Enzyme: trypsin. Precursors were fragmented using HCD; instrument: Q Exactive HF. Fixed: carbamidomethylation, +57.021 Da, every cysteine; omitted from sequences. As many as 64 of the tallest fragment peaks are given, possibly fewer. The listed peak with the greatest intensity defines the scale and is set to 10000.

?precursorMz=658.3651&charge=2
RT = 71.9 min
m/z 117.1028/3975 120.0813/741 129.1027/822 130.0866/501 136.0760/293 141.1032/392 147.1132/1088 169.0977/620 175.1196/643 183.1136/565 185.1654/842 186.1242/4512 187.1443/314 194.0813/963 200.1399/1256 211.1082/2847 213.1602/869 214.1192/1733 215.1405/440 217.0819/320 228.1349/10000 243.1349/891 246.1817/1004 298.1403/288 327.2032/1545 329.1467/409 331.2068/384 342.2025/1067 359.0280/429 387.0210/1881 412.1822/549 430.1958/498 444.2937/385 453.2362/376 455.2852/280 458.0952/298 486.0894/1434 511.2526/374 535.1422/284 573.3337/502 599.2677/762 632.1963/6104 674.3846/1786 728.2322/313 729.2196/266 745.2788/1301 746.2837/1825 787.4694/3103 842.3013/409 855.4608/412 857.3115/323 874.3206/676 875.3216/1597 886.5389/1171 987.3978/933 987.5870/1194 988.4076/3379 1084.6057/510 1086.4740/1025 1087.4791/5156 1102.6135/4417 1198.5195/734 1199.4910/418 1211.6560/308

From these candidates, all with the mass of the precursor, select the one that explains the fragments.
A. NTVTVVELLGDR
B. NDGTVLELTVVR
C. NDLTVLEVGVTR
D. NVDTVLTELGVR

NVDTVLTELGVR (D).

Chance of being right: 99%
Assignments: 186.1242 = a2, 1102.6135 = y10, 787.4694 = y7, 674.3846 = y6, 214.1192 = b2, 987.5870 = y9, 886.5389 = y8, 175.1196 = y1, 412.1822 = b4-H2O, 1084.6057 = y10-H2O, 573.3337 = y5, 430.1958 = b4, 329.1467 = b3, 444.2937 = y4, 331.2068 = y3, 511.2526 = b5-H2O